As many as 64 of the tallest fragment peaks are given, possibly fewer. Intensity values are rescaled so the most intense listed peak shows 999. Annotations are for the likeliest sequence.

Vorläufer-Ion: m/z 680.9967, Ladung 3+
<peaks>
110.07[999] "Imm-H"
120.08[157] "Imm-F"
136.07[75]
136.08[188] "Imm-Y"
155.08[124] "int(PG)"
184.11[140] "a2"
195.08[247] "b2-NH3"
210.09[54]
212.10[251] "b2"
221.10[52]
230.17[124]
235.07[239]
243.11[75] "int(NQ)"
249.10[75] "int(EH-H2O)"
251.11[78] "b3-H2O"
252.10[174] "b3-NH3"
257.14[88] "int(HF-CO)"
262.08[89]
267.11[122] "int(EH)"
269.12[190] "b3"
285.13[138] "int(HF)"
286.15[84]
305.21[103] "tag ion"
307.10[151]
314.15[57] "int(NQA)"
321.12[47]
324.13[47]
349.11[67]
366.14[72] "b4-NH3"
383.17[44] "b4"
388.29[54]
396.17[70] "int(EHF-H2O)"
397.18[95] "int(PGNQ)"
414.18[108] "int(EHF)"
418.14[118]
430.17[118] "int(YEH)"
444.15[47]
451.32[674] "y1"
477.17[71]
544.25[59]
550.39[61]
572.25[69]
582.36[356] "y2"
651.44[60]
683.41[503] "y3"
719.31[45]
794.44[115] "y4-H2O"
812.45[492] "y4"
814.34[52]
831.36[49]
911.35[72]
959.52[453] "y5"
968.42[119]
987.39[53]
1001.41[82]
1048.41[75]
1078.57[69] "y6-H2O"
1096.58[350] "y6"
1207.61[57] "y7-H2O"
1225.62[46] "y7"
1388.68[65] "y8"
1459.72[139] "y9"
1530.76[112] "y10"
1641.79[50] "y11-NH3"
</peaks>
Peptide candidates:
1) NPGNQAAYEHFETMK[TMTpro]: confident, 99%
Modifications: a TMTpro tag on K15
Formula: C83[13C]7H134N22[15N]2O28S
Monoisotopic mass: 2039.9696 Da
Mass error: -0.6 ppm
Backbone bonds with an ion: 13 of 14
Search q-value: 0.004
Protein match: Vinculin (VCL, P18206)
Location: 685-699
Species: Homo sapiens
Stretches of unproven order: N1-P2

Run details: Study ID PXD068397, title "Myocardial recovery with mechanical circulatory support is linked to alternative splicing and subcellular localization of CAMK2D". The sample originates from Homo sapiens. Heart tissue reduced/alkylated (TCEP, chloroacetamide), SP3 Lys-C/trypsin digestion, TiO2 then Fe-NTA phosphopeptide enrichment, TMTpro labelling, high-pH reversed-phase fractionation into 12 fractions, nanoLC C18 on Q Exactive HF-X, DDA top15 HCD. Digested with trypsin. Which instrument? Q Exactive HF-X. The software merged each recognised isotope cluster into one peak at charge 1.